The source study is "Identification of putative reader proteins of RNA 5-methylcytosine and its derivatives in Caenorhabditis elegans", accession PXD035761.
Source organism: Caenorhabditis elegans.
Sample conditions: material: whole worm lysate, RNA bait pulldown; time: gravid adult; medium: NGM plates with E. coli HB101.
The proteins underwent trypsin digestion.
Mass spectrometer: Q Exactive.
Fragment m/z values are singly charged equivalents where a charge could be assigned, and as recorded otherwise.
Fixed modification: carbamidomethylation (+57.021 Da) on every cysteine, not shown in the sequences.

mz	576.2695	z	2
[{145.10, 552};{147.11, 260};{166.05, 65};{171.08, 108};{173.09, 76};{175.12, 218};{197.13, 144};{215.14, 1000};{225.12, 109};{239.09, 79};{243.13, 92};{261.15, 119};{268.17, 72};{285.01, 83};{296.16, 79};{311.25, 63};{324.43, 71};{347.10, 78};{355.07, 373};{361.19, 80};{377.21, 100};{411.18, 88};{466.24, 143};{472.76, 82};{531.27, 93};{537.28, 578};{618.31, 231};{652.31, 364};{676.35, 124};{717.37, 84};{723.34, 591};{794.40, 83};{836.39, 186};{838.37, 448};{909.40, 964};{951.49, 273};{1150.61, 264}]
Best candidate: ELADADAGAYR 99%
PTMs: none
Calculated monoisotopic mass: 1150.5255 Da
Error: -0.9 ppm
Protein match: Disorganized muscle protein 1 (dim-1, Q18066)
Organism: Caenorhabditis elegans
Residues whose order the peaks leave open: E1-L2, G8-Y10
Fragment assignments: 215.14 = a2; 909.40 = y9; 723.34 = y7; 537.28 = y5; 838.37 = y8; 652.31 = y6; 175.12 = y1; 466.24 = y4; 225.12 = b2-18; 243.13 = b2; 296.16 = b3-18